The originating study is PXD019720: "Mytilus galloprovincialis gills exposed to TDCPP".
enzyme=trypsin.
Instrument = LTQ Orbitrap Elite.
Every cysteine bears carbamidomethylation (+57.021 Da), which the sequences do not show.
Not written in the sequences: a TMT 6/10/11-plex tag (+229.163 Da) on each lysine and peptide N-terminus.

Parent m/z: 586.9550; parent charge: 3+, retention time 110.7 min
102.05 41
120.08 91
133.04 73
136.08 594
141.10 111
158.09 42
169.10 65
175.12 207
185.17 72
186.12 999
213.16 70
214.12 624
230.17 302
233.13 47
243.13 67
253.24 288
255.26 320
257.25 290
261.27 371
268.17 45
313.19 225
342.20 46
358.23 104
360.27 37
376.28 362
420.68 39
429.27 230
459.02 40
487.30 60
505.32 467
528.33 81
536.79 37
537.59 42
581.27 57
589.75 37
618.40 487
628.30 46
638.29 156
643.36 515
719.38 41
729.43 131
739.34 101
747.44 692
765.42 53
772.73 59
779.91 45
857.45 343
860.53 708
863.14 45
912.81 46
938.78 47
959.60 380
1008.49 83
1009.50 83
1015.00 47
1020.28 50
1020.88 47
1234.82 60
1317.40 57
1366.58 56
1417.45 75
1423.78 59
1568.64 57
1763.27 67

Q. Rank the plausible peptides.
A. {"QAVDVDYTGSGFDR": 0.99}

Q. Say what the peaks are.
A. Imm-F (120.08); Imm-Y (136.08); y1-17 (158.09); y1 (175.12); intact tag (230.17); b1 (358.23); b2 (429.27); b3 (528.33); y5 (581.27); y6 (638.29); b4 (643.36); y7 (739.34); b6 (857.45)

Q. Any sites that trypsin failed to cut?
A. No missed sites.

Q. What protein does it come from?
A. Uncharacterized protein (MGAL_10B079475, A0A8B6GZT6), residues 138 to 151.